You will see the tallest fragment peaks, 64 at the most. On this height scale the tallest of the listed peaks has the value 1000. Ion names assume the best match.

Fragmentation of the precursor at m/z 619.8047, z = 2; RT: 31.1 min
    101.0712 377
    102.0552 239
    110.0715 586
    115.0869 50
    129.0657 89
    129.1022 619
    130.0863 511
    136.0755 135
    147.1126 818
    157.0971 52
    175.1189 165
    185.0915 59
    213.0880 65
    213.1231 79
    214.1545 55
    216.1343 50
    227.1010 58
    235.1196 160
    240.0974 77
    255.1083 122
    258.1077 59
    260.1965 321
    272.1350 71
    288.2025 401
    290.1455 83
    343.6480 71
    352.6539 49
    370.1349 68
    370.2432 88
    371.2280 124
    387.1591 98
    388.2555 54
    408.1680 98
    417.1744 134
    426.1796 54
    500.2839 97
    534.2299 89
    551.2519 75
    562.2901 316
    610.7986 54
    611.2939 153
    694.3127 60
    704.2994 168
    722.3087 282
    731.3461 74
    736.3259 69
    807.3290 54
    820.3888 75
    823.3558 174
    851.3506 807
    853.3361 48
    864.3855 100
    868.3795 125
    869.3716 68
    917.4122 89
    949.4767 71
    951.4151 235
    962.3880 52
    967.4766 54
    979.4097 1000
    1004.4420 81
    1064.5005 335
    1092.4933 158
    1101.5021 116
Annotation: {"147.1126": "y1", "260.1965": "y2", "388.2555": "y3", "967.4766": "y8", "562.2901": "y9++", "272.1350": "b2", "387.1591": "b3", "534.2299": "b4", "722.3087": "b6", "851.3506": "b7", "426.1796": "b7++", "979.4097": "b8", "1092.4933": "b9", "129.1022": "y1-H2O", "130.0863": "y1-NH3", "370.2432": "y3-H2O", "371.2280": "y3-NH3", "255.1083": "b2-NH3", "370.1349": "b3-NH3", "704.2994": "b6-H2O", "352.6539": "b6-H2O++", "417.1744": "b7-H2O++", "962.3880": "b8-NH3", "694.3127": "a6", "823.3558": "a7", "951.4151": "a8", "1064.5005": "a9", "610.7986": "prec-H2O++", "611.2939": "prec-NH3++", "240.0974": "EQ-H2O internal", "258.1077": "EQ internal", "101.0712": "imm. Q", "102.0552": "imm. E"}
Proposed sequence: DRDFSTEQIK
Confidence: 99%
Modified residues: none
Monoisotopic mass: 1237.5939 Da
Precursor mass error: +0.8 ppm
Intensity explained: 70%
Cleavages seen: 8 of 9

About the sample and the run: The sample was sourced from Drosophila melanogaster. Proteins were cut into peptides with trypsin. The instrument in this experiment was Q Exactive; ions were fragmented by HCD.